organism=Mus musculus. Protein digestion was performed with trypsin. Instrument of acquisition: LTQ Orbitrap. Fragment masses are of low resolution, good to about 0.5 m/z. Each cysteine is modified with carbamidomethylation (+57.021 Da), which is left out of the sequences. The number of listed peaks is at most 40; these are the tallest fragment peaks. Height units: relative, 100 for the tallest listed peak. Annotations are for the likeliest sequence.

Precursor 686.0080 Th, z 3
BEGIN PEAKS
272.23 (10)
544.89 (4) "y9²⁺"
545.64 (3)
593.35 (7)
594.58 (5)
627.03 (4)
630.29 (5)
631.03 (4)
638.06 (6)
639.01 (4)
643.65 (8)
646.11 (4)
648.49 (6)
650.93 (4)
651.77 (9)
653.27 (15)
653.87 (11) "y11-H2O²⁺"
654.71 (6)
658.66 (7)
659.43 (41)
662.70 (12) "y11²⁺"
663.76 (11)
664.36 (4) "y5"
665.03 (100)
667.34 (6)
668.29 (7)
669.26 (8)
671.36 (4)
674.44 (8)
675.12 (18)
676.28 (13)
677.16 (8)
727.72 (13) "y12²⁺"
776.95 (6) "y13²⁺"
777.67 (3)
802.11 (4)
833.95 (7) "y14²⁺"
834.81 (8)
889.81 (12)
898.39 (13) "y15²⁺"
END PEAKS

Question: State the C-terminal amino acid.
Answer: Arginine (R)

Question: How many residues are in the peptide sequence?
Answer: The peptide is 17 residues long.

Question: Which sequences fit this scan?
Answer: NM(+15.99)QNVEHVPLTLDRAM(+15.99)R [0.99]

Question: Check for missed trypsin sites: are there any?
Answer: The missed-cleavage count is 1, with no cut after R14.

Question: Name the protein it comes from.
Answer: Proteasome subunit beta type-1 (Psmb1, O09061), residues 184 to 200.